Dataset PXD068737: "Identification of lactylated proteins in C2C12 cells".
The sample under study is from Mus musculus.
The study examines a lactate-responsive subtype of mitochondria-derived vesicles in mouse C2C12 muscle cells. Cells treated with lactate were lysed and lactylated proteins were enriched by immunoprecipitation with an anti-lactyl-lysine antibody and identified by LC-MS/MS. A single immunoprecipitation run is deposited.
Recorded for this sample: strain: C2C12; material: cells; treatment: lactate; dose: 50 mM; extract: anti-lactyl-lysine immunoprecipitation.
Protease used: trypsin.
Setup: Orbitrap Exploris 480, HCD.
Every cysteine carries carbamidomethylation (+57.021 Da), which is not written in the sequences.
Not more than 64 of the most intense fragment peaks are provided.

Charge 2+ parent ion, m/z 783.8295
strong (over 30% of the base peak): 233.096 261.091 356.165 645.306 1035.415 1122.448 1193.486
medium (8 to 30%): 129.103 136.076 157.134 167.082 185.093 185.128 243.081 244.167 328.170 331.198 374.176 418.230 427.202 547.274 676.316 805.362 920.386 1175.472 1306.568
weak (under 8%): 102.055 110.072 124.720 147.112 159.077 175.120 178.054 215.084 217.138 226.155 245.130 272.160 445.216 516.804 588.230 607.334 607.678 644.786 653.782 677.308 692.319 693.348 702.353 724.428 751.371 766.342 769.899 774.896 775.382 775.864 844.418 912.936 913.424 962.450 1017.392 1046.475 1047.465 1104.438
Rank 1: EMLASDDEEESSPK [0.99]
Elemental formula: C62H99N15O30S
Monoisotopic mass: 1565.6403 Da
Precursor mass error: +2.6 ppm
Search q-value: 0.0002
From protein: Nexilin (Nexn, Q7TPW1)
Stretches of unproven order: E1-M2
Interpreted peaks: a1 102.055; y1-H2O 129.103; y1 147.112; int(LA-CO) 157.134; int(AS) 159.077; int(SP-H2O) 167.082; int(SP) 185.093; int(LA) 185.128; y2-H2O 226.155; a2 233.096; b2-H2O 243.081; y2 244.167; b2 261.091; int(LAS) 272.160; y3 331.198; b3-H2O 356.165; b3 374.176; y4 418.230; b4-H2O 427.202; b4 445.216; y5 547.274; y12-H2O(2+) 644.786; y12(2+) 653.782; y6 676.316; y7 805.362; y8 920.386; y9 1035.415; y10-H2O 1104.438; y10 1122.448; y11-H2O 1175.472; y11 1193.486; y12 1306.568